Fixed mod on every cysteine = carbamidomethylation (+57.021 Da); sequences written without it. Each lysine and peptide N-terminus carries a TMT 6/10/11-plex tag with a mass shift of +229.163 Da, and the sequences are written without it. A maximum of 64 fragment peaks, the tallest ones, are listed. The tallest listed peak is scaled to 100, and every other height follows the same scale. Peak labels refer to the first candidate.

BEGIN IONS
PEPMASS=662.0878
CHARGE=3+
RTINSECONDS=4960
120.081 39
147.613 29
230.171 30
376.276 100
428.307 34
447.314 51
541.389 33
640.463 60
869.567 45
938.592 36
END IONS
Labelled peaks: tag ion = 230.171, y1 = 376.276, b2 = 428.307, y2 = 447.314, b3 = 541.389, b4 = 640.463, b7 = 869.567, b8-H2O = 938.592
Peptide: VVLVTGASVGIGAAIAK
P(correct): 0.90
Runners-up: none
Mods: only the fixed ones
Elemental formula: C85[13C]8H164N20[15N]2O24
Bonds covered: 6 of 16
Observed mass: 1983.242 Da

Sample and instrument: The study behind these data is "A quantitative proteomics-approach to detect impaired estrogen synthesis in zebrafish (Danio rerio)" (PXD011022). This sample is of Danio rerio origin. The sample: material: liver; time: 21 days exposure. The proteins underwent trypsin digestion. Data acquired on Q Exactive.